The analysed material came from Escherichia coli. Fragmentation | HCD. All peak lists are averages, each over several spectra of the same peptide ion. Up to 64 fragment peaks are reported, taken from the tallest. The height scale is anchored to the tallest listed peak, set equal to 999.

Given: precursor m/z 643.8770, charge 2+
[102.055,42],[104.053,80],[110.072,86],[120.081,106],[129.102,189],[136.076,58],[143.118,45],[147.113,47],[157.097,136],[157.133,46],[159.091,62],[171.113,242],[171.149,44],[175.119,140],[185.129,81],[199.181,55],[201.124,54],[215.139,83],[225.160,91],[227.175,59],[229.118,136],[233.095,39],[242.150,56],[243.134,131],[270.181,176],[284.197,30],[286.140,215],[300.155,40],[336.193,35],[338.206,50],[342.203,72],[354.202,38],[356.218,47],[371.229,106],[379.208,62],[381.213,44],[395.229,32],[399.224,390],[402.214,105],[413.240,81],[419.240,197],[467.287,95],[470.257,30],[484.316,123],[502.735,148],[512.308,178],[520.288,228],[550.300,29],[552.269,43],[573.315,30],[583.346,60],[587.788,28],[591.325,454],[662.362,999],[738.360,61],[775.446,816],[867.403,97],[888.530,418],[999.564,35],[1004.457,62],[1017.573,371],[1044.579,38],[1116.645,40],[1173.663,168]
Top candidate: IGVELLAATPFR
Probability correct: 99%
Other possibilities: none close
Chemical formula: C60H99N15O16 | Matched intensity: 81% | Bonds covered: 10 of 11 | Order taken from the database: P10-F11
Ion assignments:
[102.055,42] Imm-E,[104.053,80] none,[110.072,86] none,[120.081,106] Imm-F,[129.102,189] int(GV-CO),[136.076,58] none,[143.118,45] a2,[147.113,47] none,[157.097,136] int(GV),[157.133,46] int(LA-CO),[159.091,62] none,[171.113,242] b2,[171.149,44] none,[175.119,140] y1,[185.129,81] int(LA),[199.181,55] int(LL-CO),[201.124,54] int(VE-CO),[215.139,83] int(EL-CO),[225.160,91] none,[227.175,59] int(LL),[229.118,136] int(VE),[233.095,39] none,[242.150,56] none,[243.134,131] int(EL),[270.181,176] b3,[284.197,30] none,[286.140,215] int(GVE),[300.155,40] none,[336.193,35] none,[338.206,50] int(ELL-H2O),[342.203,72] int(VEL),[354.202,38] none,[356.218,47] int(ELL),[371.229,106] a4,[379.208,62] none,[381.213,44] b4-H2O,[395.229,32] none,[399.224,390] b4,[402.214,105] y3-NH3,[413.240,81] none,[419.240,197] y3,[467.287,95] none,[470.257,30] none,[484.316,123] a5,[502.735,148] none,[512.308,178] b5,[520.288,228] y4,[550.300,29] none,[552.269,43] none,[573.315,30] y5-H2O,[583.346,60] none,[587.788,28] none,[591.325,454] y5,[662.362,999] y6,[738.360,61] none,[775.446,816] y7,[867.403,97] none,[888.530,418] y8,[999.564,35] y9-H2O,[1004.457,62] none,[1017.573,371] y9,[1044.579,38] none,[1116.645,40] y10,[1173.663,168] y11